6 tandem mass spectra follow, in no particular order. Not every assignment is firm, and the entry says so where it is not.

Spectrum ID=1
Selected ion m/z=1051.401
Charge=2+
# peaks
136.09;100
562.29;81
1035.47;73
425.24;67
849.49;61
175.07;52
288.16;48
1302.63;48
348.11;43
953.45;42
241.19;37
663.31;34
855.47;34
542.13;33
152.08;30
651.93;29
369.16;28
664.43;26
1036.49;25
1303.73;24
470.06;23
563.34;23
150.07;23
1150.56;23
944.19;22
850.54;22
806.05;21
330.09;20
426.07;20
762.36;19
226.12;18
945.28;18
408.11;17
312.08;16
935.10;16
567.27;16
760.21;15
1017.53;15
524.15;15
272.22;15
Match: unassigned

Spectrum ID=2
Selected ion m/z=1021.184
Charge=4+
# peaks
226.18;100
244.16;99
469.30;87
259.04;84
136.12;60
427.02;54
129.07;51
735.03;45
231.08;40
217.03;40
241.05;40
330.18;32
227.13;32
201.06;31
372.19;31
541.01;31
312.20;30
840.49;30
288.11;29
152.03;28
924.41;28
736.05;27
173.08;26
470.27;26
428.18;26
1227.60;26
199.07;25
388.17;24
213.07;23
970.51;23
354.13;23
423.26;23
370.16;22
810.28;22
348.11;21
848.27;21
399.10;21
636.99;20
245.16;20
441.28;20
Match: unassigned

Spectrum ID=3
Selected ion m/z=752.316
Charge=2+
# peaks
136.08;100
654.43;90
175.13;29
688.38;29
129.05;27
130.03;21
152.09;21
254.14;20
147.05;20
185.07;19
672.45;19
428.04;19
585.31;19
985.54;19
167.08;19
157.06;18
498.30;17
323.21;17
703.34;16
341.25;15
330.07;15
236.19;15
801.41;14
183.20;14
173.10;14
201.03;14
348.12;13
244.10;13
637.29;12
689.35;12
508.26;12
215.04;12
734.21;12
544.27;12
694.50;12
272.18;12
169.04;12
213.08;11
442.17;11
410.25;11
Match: not identified

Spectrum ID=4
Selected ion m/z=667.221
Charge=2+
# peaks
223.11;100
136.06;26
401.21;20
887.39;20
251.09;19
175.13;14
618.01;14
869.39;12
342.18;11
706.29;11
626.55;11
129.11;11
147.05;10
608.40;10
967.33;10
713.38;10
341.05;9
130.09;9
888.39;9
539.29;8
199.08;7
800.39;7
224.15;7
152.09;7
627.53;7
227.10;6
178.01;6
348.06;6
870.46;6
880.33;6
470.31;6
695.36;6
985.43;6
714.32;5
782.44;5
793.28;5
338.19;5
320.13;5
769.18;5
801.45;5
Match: SYSS[Phospho]SSSS[Phospho]PER [30%]; or SYSSS[Phospho]SSS[Phospho]PER [25%]; or SYSSSS[Phospho]SS[Phospho]PER [15%]; or SYS[Phospho]SSSSS[Phospho]PER [10%]
Interpreted peaks, taking the likeliest candidate: a2 = 223.11, imm(Y) = 136.06, y3 = 401.21, b2 = 251.09, y1 = 175.13, y4-H3PO4 = 470.31, y9-H3PO4 = 985.43, b3 = 338.19, b3-H2O = 320.13

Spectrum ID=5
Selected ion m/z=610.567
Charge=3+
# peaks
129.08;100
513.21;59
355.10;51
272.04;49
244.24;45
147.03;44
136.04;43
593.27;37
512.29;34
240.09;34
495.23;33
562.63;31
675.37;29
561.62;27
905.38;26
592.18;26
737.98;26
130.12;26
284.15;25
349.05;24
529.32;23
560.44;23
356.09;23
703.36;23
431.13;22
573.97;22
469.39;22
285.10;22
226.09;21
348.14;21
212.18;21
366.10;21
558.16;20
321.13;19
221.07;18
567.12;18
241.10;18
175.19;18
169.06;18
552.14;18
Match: EQS[Phospho]GGEEKDDDEFHK [99%]
PTMs: phosphorylation on S3; Source protein: Sodium channel protein type 1 subunit alpha (Scn1a, A2APX8)
Interpreted peaks: y1-H2O = 129.08, y1 = 147.03, b2-H2O = 240.09, y5 = 675.37, y7 = 905.38, y13-H3PO4++ = 737.98, y2 = 284.15, b10-H3PO4++ or b14-H3PO4+++ = 529.32, y4 = 560.44, y12++ = 703.36, y3 = 431.13, y12+++ = 469.39

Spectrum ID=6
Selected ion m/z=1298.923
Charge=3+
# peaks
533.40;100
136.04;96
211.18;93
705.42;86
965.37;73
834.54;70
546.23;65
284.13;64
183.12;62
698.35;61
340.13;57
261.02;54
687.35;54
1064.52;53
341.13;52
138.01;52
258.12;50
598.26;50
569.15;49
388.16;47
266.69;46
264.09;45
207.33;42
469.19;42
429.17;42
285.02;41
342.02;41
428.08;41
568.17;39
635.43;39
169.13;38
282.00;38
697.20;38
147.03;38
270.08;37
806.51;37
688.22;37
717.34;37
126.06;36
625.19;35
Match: none found

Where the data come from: Sample organism: Mus musculus. Instrument = Orbitrap Fusion Lumos. The fragment scans are low resolution (about ±0.5 m/z).